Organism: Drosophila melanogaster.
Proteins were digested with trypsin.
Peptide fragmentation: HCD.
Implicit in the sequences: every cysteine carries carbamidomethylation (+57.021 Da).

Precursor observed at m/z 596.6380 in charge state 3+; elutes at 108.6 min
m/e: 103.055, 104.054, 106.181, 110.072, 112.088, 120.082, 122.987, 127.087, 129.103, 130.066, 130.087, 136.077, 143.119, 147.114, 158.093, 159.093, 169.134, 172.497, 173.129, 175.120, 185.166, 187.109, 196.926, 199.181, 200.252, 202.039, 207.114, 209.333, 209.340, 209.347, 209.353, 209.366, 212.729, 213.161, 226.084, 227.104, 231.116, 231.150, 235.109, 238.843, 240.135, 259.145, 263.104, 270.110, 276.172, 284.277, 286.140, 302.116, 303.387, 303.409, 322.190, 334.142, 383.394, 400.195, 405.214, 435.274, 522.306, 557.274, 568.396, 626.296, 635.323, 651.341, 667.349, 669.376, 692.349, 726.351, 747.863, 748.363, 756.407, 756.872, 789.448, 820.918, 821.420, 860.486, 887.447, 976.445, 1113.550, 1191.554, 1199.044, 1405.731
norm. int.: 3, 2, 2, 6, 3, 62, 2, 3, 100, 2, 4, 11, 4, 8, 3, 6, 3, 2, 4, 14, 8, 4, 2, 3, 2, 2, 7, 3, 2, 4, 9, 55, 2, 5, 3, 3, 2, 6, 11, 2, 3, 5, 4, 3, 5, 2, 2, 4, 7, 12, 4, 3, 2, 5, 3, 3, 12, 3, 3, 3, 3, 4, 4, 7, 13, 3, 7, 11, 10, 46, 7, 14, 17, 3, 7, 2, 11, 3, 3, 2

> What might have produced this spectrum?
FKENRPEMSFSIFR
Conf.: secure, 99%

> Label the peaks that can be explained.
M immonium (104.05) | R-17 immonium (112.09) | F immonium (120.08) | y1-17 (158.09) | y1 (175.12) | b2-17 (259.15) | b2 (276.17) | y2 (322.19) | internal-ENR (400.20) | b3 (405.21) | y3 (435.27) | y4 (522.31) | y9^2+ (557.27) | y10^2+ (635.32) | y5 (669.38) | y11^2+ (692.35) | y12-18^2+ (747.86) | y12-17^2+ (748.36) | y6 (756.41) | y12^2+ (756.87) | y13^2+ (820.92) | y13^2+ isotope (821.42) | y7 (887.45) | y9 (1113.55)

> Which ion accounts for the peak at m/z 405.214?
The identity of the m/z 405.214 peak is b3: the first 3 residues (FKE), charge 1+.